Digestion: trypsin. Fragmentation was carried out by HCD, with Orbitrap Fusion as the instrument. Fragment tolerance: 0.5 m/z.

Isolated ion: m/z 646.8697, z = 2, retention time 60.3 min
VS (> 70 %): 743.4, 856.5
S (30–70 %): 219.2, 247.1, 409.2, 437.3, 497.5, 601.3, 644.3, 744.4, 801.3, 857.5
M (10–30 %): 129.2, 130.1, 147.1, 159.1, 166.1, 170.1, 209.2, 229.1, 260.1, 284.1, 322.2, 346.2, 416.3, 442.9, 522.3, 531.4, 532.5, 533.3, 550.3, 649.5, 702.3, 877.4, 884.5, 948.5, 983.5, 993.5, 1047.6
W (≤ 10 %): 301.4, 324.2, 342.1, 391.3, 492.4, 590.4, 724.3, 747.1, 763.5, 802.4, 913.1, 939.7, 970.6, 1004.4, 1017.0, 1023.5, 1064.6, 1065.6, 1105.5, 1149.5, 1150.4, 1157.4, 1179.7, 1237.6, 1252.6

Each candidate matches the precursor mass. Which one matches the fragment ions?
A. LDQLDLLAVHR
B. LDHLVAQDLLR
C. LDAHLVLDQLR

Candidate C: LDAHLVLDQLR.

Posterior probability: 0.99
Annotated peaks: b2 229.1, a4 409.2, y3 416.3, b4 437.3, y8++ 497.5, a5 522.3, y4 531.4, y9++ or b5-NH3 533.3, b5 550.3, y10++ 590.4, y5 644.3, b6 649.5, y6 743.4, y6 isotope 744.4, y7 856.5, y7 isotope 857.5, b8 877.4, y8 993.5, y9-NH3 1047.6, y9 1064.6, y10 1179.7